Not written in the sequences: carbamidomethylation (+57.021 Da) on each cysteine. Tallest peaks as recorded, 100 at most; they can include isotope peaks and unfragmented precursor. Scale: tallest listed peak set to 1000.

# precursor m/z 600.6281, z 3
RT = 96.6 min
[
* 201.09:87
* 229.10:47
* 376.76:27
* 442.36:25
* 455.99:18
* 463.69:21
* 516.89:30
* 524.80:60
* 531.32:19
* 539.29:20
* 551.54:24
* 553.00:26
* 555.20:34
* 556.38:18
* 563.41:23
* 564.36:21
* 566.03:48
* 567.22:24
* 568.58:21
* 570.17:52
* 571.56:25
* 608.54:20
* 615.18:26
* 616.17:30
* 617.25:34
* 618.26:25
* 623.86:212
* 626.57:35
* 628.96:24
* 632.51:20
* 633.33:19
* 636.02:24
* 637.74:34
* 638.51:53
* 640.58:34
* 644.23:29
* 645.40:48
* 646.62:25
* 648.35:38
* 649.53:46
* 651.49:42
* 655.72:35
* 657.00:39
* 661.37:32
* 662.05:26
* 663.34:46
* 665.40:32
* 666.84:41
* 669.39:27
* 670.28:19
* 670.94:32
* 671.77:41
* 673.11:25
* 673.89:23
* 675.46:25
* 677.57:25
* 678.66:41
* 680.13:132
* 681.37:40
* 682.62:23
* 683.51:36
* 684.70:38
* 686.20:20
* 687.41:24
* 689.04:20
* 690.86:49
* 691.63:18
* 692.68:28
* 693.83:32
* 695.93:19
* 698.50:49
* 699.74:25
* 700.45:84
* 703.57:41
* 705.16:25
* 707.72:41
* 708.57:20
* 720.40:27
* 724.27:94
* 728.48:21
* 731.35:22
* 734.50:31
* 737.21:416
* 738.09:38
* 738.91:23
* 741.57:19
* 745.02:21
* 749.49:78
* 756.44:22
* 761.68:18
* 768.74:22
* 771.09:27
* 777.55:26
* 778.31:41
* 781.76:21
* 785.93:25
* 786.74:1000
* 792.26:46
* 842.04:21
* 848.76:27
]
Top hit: DIVNIDVSLYHNGFHG, 99%
PTMs: none; Calculated monoisotopic mass: 1798.8638 Da; Intensity explained: 35%; Cleavages seen: 3 of 15; Species: Schizosaccharomyces pombe; Precursor neutral mass: 1798.862 Da; Residues the ladder does not order: D1-I2, I5-G16
Identified fragments:
  786.74 y14(2+)
  737.21 y13(2+)
  680.13 y12(2+)
  201.09 a2
  229.10 b2

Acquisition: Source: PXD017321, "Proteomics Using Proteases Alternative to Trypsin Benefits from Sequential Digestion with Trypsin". In terms of species, the sample is from Schizosaccharomyces pombe OY26. Recorded for this sample: strain: oy26; material: whole cell lysate; extract: in-gel digest with AspN. The digest was prepared with Asp-N. How were the spectra acquired? On LTQ Orbitrap Elite, using CID. Fragment masses are of low resolution, good to about 0.5 m/z.